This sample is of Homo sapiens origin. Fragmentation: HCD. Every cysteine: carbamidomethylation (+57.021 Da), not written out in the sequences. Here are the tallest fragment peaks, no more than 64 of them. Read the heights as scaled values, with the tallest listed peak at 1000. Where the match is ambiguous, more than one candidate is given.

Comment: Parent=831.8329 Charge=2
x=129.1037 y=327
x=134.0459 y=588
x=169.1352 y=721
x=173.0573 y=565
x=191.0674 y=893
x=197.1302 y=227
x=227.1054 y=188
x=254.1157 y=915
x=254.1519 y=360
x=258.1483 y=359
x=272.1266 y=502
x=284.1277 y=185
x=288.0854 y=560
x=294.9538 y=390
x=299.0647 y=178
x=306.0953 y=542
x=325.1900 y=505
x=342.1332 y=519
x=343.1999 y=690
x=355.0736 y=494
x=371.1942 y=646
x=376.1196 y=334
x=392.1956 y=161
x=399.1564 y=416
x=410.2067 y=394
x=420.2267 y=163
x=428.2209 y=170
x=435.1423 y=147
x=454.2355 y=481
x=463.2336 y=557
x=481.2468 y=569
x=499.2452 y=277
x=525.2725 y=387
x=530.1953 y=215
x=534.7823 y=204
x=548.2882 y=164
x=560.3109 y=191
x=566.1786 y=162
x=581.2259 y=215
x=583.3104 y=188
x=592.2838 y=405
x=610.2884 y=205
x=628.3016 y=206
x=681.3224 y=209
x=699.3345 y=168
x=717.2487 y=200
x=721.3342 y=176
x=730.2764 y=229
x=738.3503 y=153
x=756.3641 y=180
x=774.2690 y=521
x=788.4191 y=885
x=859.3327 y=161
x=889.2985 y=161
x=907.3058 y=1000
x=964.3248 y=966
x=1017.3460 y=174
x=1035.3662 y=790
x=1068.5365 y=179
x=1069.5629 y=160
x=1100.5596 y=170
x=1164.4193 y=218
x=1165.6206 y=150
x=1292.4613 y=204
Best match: SSPVGAEAGPEDMEDGD (99%)
Mods: none
Chemical formula: C65H99N17O32S
Calculated monoisotopic mass: 1661.6363 Da
Precursor mass error: +9.0 ppm
Explained intensity: 71%
Backbone bonds with an ion: 12 of 16
Source protein: SH3 domain-binding protein 5-like (SH3BP5L, Q7L8J4)
Location: 289-305
Taxon: Homo sapiens
Order taken from the database: S1-P3, P10-D12
Marked peaks: 134.0459 = y1; 191.0674 = y2; 306.0953 = y3; 435.1423 = y4; 566.1786 = y5; 907.3058 = y8; 964.3248 = y9; 1035.3662 = y10; 1164.4193 = y11; 1292.4613 = y13; 272.1266 = b3; 371.1942 = b4; 428.2209 = b5; 499.2452 = b6; 628.3016 = b7; 699.3345 = b8; 756.3641 = b9; 173.0573 = y2-H2O; 288.0854 = y3-H2O; 889.2985 = y8-H2O; 1017.3460 = y10-H2O; 254.1157 = b3-H2O; 410.2067 = b5-H2O; 481.2468 = b6-H2O; 610.2884 = b7-H2O; 681.3224 = b8-H2O; 738.3503 = b9-H2O; 343.1999 = a4; 169.1352 = internal PV-CO; 197.1302 = internal PV; 227.1054 = internal PE; 254.1519 = internal PVG; 284.1277 = internal GPE; 325.1900 = internal PVGA; 342.1332 = internal PED; 376.1196 = internal EDM; 399.1564 = internal GPED; 454.2355 = internal PVGAE; 525.2725 = internal PVGAEA; 717.2487 = internal PEDMED